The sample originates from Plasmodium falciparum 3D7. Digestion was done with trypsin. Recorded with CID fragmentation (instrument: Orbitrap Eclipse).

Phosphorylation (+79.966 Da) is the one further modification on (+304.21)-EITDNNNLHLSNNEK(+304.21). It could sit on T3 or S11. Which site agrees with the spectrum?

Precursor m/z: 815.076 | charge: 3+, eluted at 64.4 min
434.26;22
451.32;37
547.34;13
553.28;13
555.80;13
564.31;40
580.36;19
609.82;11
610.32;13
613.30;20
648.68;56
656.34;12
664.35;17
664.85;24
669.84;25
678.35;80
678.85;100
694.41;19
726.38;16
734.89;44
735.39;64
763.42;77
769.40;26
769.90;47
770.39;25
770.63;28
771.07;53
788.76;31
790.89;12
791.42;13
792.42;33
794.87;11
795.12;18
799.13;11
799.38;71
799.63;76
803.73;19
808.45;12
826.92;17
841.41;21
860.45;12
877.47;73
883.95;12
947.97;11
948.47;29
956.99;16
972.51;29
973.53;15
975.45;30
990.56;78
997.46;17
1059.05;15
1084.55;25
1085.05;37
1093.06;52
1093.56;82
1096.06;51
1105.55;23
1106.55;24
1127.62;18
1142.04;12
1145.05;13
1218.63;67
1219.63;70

The site is S11: (+304.21)-EITDNNNLHLS(+79.97)NNEK(+304.21). The assignment to S11 agrees with b9^2 at 678.35, b4 at 763.42 and b8 at 1218.63, while the assignment to T3 does not.

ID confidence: 0.99
Interpreted peaks: 434.26 b1, 451.32 y1, 547.34 b2, 564.31 y7-98^2, 580.36 y2, 613.30 y7^2, 669.84 y8^2, 678.35 b9^2, 678.85 b9^2 iso1, 694.41 y3, 726.38 b10-17^2, 734.89 b10^2, 735.39 b10^2 iso1, 763.42 b4, 769.40 b11-98^2, 769.90 b11-98^2 iso1, 791.42 y4-17, 808.45 y4, 947.97 b14-98^2, 975.45 y5, 990.56 y6-98, 1105.55 b7, 1106.55 b7 iso1, 1127.62 y7-98, 1218.63 b8, 1219.63 b8 iso1